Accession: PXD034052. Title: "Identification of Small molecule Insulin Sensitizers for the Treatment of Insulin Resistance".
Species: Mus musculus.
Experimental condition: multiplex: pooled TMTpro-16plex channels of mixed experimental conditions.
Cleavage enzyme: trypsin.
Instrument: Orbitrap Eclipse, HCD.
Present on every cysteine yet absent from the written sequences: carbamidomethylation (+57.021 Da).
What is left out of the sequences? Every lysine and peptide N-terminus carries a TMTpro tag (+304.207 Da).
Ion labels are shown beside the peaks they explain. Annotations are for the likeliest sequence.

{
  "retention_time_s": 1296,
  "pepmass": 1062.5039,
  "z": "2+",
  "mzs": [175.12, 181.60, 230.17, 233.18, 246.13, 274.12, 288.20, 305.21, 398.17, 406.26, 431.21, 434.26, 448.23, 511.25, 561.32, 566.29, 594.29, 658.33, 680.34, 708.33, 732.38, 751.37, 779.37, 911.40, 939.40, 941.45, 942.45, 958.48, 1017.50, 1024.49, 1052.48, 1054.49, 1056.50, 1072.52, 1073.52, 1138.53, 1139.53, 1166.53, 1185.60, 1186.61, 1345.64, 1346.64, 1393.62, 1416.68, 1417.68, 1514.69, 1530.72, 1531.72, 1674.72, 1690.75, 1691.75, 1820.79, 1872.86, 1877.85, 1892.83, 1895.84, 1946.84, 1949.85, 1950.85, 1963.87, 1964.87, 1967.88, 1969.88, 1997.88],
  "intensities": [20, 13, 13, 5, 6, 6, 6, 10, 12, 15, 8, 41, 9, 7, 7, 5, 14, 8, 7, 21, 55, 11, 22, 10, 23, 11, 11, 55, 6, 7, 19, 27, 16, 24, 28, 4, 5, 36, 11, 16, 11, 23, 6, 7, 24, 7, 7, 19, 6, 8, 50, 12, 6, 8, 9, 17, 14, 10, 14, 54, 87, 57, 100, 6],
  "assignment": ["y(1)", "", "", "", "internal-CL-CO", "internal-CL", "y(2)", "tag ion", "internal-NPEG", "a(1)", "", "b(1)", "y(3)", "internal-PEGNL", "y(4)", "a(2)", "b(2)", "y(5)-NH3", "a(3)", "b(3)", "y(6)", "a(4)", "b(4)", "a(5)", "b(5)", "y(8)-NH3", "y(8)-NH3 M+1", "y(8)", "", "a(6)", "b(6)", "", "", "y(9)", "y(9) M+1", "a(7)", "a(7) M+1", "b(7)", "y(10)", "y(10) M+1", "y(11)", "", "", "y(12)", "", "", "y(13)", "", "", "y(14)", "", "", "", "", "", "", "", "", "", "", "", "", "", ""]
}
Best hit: ECNACLNPEGNLCIR (0.99)
Molecular formula: C79[13C]7H143N25[15N]2O29S3; Calculated monoisotopic mass: 2122.9883 Da; Precursor mass error: +2.3 ppm; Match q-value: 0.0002